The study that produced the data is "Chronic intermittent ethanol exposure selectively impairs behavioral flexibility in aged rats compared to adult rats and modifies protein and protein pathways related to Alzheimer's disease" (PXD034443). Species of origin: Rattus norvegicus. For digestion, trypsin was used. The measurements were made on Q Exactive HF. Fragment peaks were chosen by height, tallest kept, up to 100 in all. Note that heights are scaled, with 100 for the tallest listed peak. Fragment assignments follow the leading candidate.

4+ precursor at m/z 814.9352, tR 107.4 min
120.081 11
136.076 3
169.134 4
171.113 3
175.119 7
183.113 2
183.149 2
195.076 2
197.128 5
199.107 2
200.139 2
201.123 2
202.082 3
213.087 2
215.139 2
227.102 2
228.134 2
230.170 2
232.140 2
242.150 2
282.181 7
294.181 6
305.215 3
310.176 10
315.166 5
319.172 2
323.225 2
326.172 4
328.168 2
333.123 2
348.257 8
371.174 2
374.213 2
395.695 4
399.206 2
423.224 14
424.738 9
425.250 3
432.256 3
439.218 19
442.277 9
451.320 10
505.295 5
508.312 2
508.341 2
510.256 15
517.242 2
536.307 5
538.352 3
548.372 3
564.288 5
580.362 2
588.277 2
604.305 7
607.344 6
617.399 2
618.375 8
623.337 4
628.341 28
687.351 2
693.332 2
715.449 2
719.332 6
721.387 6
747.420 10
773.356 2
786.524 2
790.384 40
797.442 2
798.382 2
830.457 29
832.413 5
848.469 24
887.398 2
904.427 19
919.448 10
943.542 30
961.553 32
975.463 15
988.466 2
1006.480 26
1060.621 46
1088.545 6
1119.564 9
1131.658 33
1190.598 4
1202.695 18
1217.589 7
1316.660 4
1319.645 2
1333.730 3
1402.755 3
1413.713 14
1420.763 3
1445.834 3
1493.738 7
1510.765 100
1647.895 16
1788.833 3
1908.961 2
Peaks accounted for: 120.08 -> imm(F), 169.13 -> internal-VP-28, 171.11 -> internal-VA, 175.12 -> y1, 197.13 -> internal-VP, 199.11 -> internal-PE-28, 200.14 -> internal-NL-28, 202.08 -> internal-SN, 215.14 -> internal-TI, 227.10 -> internal-PE, 228.13 -> internal-NL, 242.15 -> internal-VAA, 294.18 -> internal-VPP, 305.22 -> cleaved tag, 315.17 -> internal-SNL, 326.17 -> internal-PVE, 333.12 -> internal-MSN, 395.70 -> y6^2, 423.22 -> internal-PPVE, 505.30 -> b2, 536.31 -> internal-PPVEL, 564.29 -> y4, 607.34 -> internal-PPVELA, 618.38 -> b3, 693.33 -> y5, 747.42 -> b4, 773.36 -> y6-17, 790.38 -> y6, 830.46 -> b5-18, 848.47 -> b5, 887.40 -> y7-17, 904.43 -> y7, 943.54 -> b6-18, 961.55 -> b6, 975.46 -> y8, 1060.62 -> b7, 1088.55 -> y9, 1131.66 -> b8, 1202.70 -> b9, 1217.59 -> y10, 1316.66 -> y11, 1333.73 -> b10, 1402.76 -> b11-18, 1413.71 -> y12, 1420.76 -> b11, 1493.74 -> y13-17, 1510.77 -> y13, 1647.90 -> b13
Top hit: (+304.21)-EAIETIVAAMSNLVPPVELANPENQFR
Confidence: very strong, 99%
Modified residues: a TMTpro tag on the N-terminus
Molecular formula: C138[13C]7H235N35[15N]2O45S
Intensity explained: 68%
Cleavages seen: 22 of 26
Residues the ladder does not order: E1-A2, N12-L13, N24-F26